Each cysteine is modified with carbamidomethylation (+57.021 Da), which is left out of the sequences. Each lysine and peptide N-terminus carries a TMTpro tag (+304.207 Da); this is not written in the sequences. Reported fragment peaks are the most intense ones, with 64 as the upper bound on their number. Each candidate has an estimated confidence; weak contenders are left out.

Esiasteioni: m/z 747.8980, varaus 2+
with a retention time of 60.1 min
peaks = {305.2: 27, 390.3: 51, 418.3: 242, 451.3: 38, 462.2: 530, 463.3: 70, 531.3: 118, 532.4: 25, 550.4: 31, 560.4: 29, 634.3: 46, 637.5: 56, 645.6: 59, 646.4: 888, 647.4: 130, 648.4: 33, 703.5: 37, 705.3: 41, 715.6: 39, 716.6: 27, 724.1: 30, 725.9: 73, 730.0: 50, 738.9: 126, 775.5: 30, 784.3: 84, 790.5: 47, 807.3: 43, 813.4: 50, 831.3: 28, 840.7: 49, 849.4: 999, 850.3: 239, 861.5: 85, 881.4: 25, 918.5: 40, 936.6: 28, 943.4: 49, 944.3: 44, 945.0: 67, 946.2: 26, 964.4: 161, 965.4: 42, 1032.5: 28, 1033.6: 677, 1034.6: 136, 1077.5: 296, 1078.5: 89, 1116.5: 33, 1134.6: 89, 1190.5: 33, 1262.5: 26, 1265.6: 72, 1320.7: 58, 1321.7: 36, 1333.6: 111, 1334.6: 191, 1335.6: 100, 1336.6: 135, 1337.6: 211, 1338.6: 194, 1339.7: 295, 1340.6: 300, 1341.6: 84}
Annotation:
462.2	y3 +TWR
634.3	y5 +GD
705.3	y6 +A
849.4	y8 +GS
964.4	y9 +N(deam)
1077.5	y10 +L
418.3	b1 +L
531.3	b2 +L
646.4	b3 +N(deam)
703.5	b4 +G
790.5	b5 +S
861.5	b6 +A
918.5	b7 +G
1033.6	b8 +D
1134.6	b9 +T
1320.7	b10 +W
831.3	y8-H2O
1116.5	b9-H2O
390.3	a1
738.9	parent-H2O 2+
463.3	y3 isotope
532.4	b2 isotope
647.4	b3 isotope
850.3	y8 isotope
965.4	y9 isotope
1034.6	b8 isotope
1078.5	y10 isotope
1321.7	b10 isotope
Interpretation: LLN(deam)GSAGDTWR - 99%
PTMs: deamidation on N3 | Formula: C59[13C]7H104N16[15N]2O21 | Calculated monoisotopic mass: 1493.7799 Da | Precursor mass error: +1.0 ppm | Explained intensity: 66% | Backbone bonds with an ion: 10 of 10 | Observed mass: 1493.781 Da | Residues whose order the peaks leave open: none

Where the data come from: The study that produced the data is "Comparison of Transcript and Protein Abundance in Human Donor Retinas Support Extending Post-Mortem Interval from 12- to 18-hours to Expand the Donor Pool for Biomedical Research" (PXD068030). This sample is of Homo sapiens origin. Experimental condition: material: retina (macular punch inferior to fovea); mixed in multiplex: post-mortem interval 12 h and 18 h, 7 donors; fraction: high pH fraction 23% acetonitrile. Proteolysis was carried out with trypsin. Mass spectrometer: Orbitrap Eclipse. Fragmentation method: CID. Low-resolution MS/MS; allow 0.5 m/z on fragment masses.